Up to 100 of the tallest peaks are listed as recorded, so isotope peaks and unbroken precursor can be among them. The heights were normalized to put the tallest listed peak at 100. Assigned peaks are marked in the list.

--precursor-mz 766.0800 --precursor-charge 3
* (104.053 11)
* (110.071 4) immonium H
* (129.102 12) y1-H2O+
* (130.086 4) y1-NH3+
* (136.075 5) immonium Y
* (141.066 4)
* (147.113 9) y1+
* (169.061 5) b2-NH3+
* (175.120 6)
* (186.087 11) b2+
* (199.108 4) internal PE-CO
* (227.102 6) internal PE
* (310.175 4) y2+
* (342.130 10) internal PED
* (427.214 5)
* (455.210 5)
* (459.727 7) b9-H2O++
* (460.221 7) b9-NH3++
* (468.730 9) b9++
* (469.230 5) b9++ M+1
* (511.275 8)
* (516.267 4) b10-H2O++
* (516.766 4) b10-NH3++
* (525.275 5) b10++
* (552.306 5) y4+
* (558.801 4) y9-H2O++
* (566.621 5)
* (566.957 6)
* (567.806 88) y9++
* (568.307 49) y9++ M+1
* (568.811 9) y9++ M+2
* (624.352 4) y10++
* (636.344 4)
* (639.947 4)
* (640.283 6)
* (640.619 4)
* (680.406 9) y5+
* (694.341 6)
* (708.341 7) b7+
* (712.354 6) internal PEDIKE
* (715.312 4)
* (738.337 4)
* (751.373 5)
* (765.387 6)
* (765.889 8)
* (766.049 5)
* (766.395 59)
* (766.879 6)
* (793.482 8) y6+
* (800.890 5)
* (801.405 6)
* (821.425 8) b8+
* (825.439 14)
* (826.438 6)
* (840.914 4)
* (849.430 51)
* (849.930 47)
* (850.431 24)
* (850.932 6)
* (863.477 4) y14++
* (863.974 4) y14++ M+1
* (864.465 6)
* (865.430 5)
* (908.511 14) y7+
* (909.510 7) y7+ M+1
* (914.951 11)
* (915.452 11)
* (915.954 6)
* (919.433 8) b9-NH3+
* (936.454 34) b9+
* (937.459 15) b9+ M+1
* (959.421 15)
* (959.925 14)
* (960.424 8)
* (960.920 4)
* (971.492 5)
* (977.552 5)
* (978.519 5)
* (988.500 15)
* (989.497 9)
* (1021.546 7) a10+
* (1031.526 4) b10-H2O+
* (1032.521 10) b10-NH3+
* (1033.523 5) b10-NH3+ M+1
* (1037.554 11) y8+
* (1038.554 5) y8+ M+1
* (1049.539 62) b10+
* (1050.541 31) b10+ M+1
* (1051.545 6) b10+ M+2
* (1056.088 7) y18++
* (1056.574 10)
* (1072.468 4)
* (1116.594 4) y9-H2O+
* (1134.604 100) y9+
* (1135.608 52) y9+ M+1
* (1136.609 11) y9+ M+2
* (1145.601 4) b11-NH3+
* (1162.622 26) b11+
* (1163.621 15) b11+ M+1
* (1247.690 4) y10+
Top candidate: ANGSIQHIDIIPEDIKELYK
Probability: 99%
Theoretical neutral mass: 2295.2111 Da; Error: +3.1 ppm; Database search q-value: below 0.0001; From protein: Ribonucleoside-diphosphate reductase (Celly_1670, F0RAT8); Location: 663-682; Precursor neutral mass: 2295.218 Da

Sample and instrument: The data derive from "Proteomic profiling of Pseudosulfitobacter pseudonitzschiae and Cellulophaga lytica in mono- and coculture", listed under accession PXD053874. The study covers Cellulophaga lytica and Pseudosulfitobacter pseudonitzschiae. Sample conditions: material: cells from agar colonies; medium: RMAR agar (1.2% agar). The proteins underwent trypsin digestion. The mass spectrometer used was Orbitrap Exploris 480, with HCD as the fragmentation method.